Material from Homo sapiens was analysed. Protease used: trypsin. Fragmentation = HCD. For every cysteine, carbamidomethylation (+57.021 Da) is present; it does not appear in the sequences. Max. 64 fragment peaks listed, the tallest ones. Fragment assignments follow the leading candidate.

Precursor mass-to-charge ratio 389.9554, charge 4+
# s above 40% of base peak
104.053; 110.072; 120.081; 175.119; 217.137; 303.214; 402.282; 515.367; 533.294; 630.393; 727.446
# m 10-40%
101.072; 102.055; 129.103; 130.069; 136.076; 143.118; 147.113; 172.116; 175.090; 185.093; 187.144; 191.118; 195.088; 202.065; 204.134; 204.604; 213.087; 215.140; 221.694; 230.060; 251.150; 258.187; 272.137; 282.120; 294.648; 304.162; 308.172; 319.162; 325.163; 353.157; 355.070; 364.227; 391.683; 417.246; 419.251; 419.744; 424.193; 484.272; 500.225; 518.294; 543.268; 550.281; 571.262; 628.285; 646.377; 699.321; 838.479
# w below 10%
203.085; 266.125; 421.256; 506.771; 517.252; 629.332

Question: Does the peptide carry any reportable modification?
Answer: Negative.

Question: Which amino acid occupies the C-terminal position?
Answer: Arginine (R)

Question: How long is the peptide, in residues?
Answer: The peptide is 14 residues long.

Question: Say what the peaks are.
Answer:
175.119 → y1
303.214 → y2
402.282 → y3
515.367 → y4
258.187 → y4++
630.393 → y5
727.446 → y6
364.227 → y6++
203.085 → b2
838.479 → y7-NH3
419.251 → y7-H2O++
419.744 → y7-NH3++
175.090 → a2
185.093 → int. PD-CO
195.088 → int. GH
213.087 → int. PD
266.125 → int. GHA
282.120 → int. SGH
353.157 → int. ASGH
101.072 → immonium Q
104.053 → immonium M
110.072 → immonium H
120.081 → immonium F

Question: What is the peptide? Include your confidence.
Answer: MASGHAFQPDLVKR [almost certain, 99%]

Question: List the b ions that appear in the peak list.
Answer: b2.

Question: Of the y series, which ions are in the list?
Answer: y1, y2, y3, y4, y5 and y6.

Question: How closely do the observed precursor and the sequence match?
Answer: With a calculated m/z of 389.9555, the error comes to -0.3 ppm.